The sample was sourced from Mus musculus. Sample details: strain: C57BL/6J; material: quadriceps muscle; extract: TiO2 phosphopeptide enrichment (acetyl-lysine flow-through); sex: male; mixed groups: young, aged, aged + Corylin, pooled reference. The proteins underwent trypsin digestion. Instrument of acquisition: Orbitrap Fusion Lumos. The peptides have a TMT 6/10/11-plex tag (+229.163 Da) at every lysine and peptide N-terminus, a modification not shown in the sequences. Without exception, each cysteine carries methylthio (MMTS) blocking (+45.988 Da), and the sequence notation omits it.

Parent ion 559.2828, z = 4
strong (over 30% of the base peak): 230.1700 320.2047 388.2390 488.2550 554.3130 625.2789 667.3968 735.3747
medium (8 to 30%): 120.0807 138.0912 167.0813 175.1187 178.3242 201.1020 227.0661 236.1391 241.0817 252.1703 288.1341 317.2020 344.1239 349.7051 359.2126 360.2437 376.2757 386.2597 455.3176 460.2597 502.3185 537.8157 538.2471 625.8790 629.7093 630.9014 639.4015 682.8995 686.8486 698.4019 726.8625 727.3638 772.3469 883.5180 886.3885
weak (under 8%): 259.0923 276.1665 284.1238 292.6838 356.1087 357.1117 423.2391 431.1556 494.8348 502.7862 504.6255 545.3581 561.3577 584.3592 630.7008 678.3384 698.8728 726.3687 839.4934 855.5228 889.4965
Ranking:
* SAPS[+79.9663]IPKENFSCLTR [almost certain]
PTMs: phosphorylation on S4
Chemical formula: C88[13C]8H159N22[15N]2O30PS2
Calculated mass: 2233.1042 Da
Error: -0.9 ppm
Cleavages seen: 10 of 14
Protein: Malate dehydrogenase, cytoplasmic (Mdh1, P14152)
Protein's organism: Mus musculus
Fragment matches:
120.0807 imm. F
175.1187 y1
230.1700 cleaved tag
276.1665 y2
317.2020 b1
360.2437 a2
388.2390 b2
455.3176 int. PK
538.2471 y4
554.3130 b4-H3PO4
561.3577 b7-H3PO4++
584.3592 int. PKE
625.2789 y5
625.8790 b8-H3PO4++
667.3968 b5-H3PO4
678.3384 y9-NH3++
682.8995 b9-H3PO4++
686.8486 y9++
698.4019 int. PKEN
726.3687 y10-H2O++
726.8625 y10-NH3++
727.3638 y10-NH3++ M+1
735.3747 y10++
772.3469 y6
886.3885 y7